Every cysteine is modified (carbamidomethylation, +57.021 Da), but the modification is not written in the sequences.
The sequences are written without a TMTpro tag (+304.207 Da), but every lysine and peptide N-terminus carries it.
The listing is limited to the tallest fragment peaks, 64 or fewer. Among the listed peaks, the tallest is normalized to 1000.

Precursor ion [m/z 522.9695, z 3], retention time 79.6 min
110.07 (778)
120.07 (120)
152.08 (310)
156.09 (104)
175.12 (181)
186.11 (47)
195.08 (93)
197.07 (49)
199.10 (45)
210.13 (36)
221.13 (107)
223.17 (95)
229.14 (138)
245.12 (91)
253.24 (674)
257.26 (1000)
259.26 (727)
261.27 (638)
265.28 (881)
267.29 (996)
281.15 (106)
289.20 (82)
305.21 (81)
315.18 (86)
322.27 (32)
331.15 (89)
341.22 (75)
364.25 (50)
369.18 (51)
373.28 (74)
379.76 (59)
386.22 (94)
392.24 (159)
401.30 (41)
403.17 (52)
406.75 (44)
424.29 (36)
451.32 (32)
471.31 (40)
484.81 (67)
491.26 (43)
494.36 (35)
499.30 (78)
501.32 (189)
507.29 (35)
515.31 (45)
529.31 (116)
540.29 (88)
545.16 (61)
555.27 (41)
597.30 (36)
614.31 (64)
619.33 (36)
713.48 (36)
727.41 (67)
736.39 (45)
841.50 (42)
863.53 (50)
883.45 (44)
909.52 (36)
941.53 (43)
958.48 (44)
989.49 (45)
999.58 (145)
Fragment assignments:
- 499.30: y4
- 941.53: y8
- 392.24: b1 +S
- 529.31: b2 +H
- 727.41: b4 +PT
- 369.18: y3-NH3
- 597.30: y5-NH3
- 364.25: a1
- 501.32: a2
- 110.07: imm. H
- 305.21: intact tag
Assignment: SHPTILDIPNR, probability 0.95
Elemental formula: C63[13C]7H116N18[15N]2O20; Calculated mass: 1565.8850 Da; Error: +1.0 ppm; Bonds covered: 5 of 10; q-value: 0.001; Observed mass: 1565.887 Da

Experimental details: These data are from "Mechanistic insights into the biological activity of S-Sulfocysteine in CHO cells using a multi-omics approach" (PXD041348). Sample source (organism): Cricetulus griseus. The sample was digested using trypsin. MS instrument: timsTOF Pro.